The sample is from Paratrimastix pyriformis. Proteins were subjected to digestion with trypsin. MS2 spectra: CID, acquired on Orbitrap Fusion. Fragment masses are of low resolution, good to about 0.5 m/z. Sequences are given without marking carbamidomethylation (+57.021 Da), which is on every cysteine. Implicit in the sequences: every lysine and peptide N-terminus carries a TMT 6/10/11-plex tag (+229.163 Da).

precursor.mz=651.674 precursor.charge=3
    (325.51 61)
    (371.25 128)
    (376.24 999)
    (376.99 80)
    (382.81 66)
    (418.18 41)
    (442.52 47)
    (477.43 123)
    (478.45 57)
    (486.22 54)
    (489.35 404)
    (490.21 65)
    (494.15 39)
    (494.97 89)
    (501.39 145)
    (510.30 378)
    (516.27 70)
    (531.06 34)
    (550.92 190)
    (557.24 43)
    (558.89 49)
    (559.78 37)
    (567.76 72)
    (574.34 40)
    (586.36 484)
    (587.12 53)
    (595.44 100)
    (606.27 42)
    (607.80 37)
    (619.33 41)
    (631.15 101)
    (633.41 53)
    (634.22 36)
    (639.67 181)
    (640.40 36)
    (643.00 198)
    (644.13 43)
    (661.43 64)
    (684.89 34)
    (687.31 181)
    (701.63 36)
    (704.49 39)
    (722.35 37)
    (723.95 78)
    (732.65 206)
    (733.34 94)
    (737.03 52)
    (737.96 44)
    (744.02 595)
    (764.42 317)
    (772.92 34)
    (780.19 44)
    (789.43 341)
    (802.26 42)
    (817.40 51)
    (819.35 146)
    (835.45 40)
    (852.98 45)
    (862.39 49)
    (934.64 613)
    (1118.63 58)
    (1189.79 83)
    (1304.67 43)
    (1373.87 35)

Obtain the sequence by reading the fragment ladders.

A precursor at m/z 651.674 with charge 3+ means a neutral mass of 1952.000 Da.

y ladder from the C-terminus, baseline water + proton = 19.018:
y1 376.24: +357.22 = K(+229.16)
y2 489.35: +113.11 = L/I
y4 764.42: +275.07 = tentatively C(+57.02) + D, or F + Q, or M(+15.99) + Q, order unknown
y5 835.45: +71.03 = A
How far from the last y ion to MH+? 1117.56 = unidentified residues

b ladder, starting at 1.007 for a proton, read from the N-terminus:
b2 442.52: +441.51 = tentatively D + P, or L/I + V, after taking off the terminal +229.16, order unknown
b3 557.24: +114.72 = D
b4 704.49: +147.25 = F
b5 819.35: +114.86 = D
b6 934.64: +115.29 = D
b8 1118.63: +183.99 = tentatively A + L/I, or P + S, order unknown
b9 1189.79: +71.16 = A
b10 1304.67: +114.88 = D
Interval from the last b ion to the full peptide (MH+ less H2O): 630.33 = unidentified residues

Joining the ladders at b 1304.67 and y 489.35: 159.99 = C(+57.02)

From these steps alone: <gap 441.51>DFDD<gap 183.99>ADCLK. Leu and Ile weigh the same, so both are written L.

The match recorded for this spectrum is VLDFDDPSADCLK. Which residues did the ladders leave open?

(tmt)-VL weighs 441.315, for the gap of 441.51.
PS weighs 184.085, for the gap of 183.99.
The whole peptide comes to 1951.997 Da, against 1952.000 measured.

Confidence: 0.99
Ion assignments: 376.24 [y(1)], 934.64 [b(6)], 586.36 [b(9)-H2O²⁺], 489.35 [y(2)], 510.30 [y(7)²⁺], 789.43 [b(12)²⁺], 764.42 [y(4)], 732.65 [b(11)²⁺], 550.92 [b(8)-H2O²⁺], 819.35 [b(5)], 501.39 [y(7)-H2O²⁺], 595.44 [b(9)²⁺], 1189.79 [b(9)], 567.76 [y(8)²⁺], 516.27 [b(7)²⁺], 382.81 [y(4)²⁺], 490.21 [y(2)+i], 1118.63 [b(8)], 817.40 [y(5)-H2O], 442.52 [b(2)], 1304.67 [b(10)], 557.24 [b(3)], 418.18 [y(5)²⁺], 835.45 [y(5)], 704.49 [b(4)]